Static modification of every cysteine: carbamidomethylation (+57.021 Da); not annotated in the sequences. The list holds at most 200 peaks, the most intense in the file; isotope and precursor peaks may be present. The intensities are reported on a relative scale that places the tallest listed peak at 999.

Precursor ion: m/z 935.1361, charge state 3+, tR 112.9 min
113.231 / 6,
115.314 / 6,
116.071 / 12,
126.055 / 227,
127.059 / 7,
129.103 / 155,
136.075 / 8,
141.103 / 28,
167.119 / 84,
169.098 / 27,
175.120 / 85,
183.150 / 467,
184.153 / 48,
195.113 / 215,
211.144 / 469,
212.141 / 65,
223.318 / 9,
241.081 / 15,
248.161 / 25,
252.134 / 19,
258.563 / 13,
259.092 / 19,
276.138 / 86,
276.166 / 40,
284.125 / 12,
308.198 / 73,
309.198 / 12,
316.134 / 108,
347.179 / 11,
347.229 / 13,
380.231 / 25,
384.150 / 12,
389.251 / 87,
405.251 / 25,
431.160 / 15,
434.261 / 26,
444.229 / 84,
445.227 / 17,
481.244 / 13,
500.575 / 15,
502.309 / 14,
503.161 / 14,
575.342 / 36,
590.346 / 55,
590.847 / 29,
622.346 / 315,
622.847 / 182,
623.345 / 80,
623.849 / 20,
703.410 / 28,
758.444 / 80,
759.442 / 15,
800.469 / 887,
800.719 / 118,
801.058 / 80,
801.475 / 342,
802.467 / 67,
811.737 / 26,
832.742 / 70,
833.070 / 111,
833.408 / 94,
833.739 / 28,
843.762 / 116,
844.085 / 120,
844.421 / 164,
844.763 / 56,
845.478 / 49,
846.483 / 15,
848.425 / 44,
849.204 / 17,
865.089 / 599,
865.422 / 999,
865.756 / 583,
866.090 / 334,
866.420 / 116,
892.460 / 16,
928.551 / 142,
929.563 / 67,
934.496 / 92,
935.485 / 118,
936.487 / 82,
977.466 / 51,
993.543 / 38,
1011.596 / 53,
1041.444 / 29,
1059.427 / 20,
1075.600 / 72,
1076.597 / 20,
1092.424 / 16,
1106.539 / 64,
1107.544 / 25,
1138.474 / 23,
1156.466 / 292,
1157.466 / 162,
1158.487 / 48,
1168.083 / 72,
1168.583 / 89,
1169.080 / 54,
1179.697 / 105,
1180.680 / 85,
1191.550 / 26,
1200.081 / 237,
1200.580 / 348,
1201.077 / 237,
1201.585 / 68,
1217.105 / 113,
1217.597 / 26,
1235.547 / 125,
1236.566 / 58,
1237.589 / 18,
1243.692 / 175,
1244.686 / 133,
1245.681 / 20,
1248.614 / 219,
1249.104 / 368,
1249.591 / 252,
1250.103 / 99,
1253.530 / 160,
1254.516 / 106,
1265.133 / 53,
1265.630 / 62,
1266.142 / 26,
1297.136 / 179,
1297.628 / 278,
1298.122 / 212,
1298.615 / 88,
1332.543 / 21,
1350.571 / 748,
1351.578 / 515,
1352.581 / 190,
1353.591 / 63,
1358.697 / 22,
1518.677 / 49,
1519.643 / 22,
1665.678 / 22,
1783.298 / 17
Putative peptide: PLPPPPTQTEEEEDPAM(+15.99)KPQSVLTR, very high, 99%
Formula: C121H195N31O43S | Calculated mass: 2802.3746 Da | Share of listed intensity explained: 59%
Peaks accounted for:
* 175.120 = y1
* 183.150 = a2
* 184.153 = a2 isotope
* 211.144 = b2
* 276.166 = y2
* 284.125 = DPA internal
* 308.198 = b3
* 309.198 = b3 isotope
* 316.134 = PAM(+15.99) internal
* 389.251 = y3
* 405.251 = b4
* 431.160 = DPAM(+15.99) internal
* 444.229 = PAM(+15.99)K internal
* 445.227 = PAM(+15.99)K internal isotope
* 502.309 = b5
* 503.161 = EEED internal
* 575.342 = y5
* 590.346 = y11-CH4SO++
* 590.847 = y11-CH4SO++ isotope
* 622.346 = y11++
* 622.847 = y11++ isotope
* 623.345 = y11++ 2nd isotope
* 623.849 = y11++ 3rd isotope
* 703.410 = y6
* 800.469 = y7
* 801.475 = y7 isotope
* 832.742 = y22+++
* 833.070 = y22+++ isotope
* 833.408 = y22+++ 2nd isotope
* 833.739 = y22+++ 3rd isotope
* 865.089 = y23+++
* 865.422 = y23+++ isotope
* 865.756 = y23+++ 2nd isotope
* 866.090 = y23+++ 3rd isotope
* 928.551 = y8
* 1011.596 = y9-CH4SO
* 1075.600 = y9
* 1076.597 = y9 isotope
* 1168.083 = y21-CH4SO++
* 1168.583 = y21-CH4SO++ isotope
* 1169.080 = y21-CH4SO++ 2nd isotope
* 1191.550 = y21-NH3++
* 1200.081 = y21++
* 1200.580 = y21++ isotope
* 1201.077 = y21++ 2nd isotope
* 1201.585 = y21++ 3rd isotope
* 1243.692 = y11
* 1244.686 = y11 isotope
* 1245.681 = y11 2nd isotope
* 1248.614 = y22++
* 1265.133 = y23-CH4SO++
* 1265.630 = y23-CH4SO++ isotope
* 1266.142 = y23-CH4SO++ 2nd isotope
* 1297.136 = y23++
* 1297.628 = y23++ isotope
* 1298.122 = y23++ 2nd isotope
* 1298.615 = y23++ 3rd isotope
* 1358.697 = y12

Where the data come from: This one is from Homo sapiens. Experimental condition: strain: HEK293T; material: cells; method: Q Exactive, data-dependent MS/MS. The peptides come from proteins digested with trypsin. The data were collected using HCD fragmentation.